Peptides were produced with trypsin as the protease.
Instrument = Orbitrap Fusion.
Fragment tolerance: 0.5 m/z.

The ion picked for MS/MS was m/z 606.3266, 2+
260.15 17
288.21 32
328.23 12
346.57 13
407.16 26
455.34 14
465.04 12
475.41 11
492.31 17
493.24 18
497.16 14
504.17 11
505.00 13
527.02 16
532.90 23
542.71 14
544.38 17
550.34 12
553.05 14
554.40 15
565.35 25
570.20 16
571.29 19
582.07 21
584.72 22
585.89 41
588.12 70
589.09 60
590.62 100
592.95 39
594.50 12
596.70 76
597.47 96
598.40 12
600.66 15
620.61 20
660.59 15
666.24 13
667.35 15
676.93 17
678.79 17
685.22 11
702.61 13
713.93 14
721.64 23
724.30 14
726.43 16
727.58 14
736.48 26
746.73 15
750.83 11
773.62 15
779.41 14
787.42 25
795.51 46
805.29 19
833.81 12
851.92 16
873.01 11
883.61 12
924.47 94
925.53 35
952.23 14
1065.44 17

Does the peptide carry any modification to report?
No, none to report.

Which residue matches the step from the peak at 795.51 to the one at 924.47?
For a gap of 128.96, the match is glutamate (E), with residue mass 129.04.

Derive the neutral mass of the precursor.
1210.639 Da, where the mass equals 2 times (m/z − 1.00728).

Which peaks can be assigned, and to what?
y_3+ +FLK = 407.16, y_4+ +F = 554.40, y_5+ +L = 667.35, y_6+ +Q = 795.51, y_7+ +E = 924.47, b_2+ +TW = 288.21, b_6+ = 805.29, b_7+ +F = 952.23, b_8+ +L = 1065.44, b_6-H2O+ = 787.42, y_2+ or a_2+ = 260.15, parent-H2O++ = 597.47, y_7+ 13C = 925.53

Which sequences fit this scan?
TWEQLFFLK (prob. 99%)

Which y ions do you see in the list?
y3, y4, y5, y6 and y7.

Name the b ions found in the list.
b2, b6, b7 and b8.

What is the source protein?
Uncharacterized protein (KP509_15G039000, A0A8T2T7C2), residues 135 to 143 (not unique: other genes encoding it, 12).